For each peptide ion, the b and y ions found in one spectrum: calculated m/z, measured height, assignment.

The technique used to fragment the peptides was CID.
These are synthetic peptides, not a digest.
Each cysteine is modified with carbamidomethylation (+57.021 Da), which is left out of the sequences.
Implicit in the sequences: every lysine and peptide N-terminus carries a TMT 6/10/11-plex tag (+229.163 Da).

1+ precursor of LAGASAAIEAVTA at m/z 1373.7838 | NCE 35
414.291	2 "b2+"
471.313	3 "b3+"
542.350	6 "b4+"
629.382	9 "b5+"
700.419	17 "b6+"
771.456	40 "b7+"
884.540	43 "b8+"
1013.583	57 "b9+"
1084.620	82 "b10+"
1183.688	100 "b11+"
1284.736	44 "b12+"

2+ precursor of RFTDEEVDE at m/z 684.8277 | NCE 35
263.087	2 "y2+"
362.156	2 "y3+"
375.211	19 "b4++"
439.732	7 "b5++"
504.253	23 "b6++"
533.340	1 "b2+"
553.788	17 "b7++"
611.301	100 "b8++"
620.241	18 "y5+"
749.414	10 "b4+"
878.457	2 "b5+"
1007.500	3 "b6+"
1106.568	3 "b7+"
1221.595	1 "b8+"

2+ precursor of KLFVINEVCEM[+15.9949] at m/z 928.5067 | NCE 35
455.126	10 "y3+"
530.370	6 "b5++"
554.195	4 "y4+"
587.428	21 "b1+"
651.913	52 "b7++"
700.512	8 "b2+"
701.447	27 "b8++"
781.462	27 "b9++"
797.280	6 "y6+"
845.984	100 "b10++"
847.581	17 "b3+"
910.365	8 "y7+"
946.649	17 "b4+"
1059.733	25 "b5+"
1173.776	8 "b6+"
1302.819	15 "b7+"
1401.887	29 "b8+"
1561.918	4 "b9+"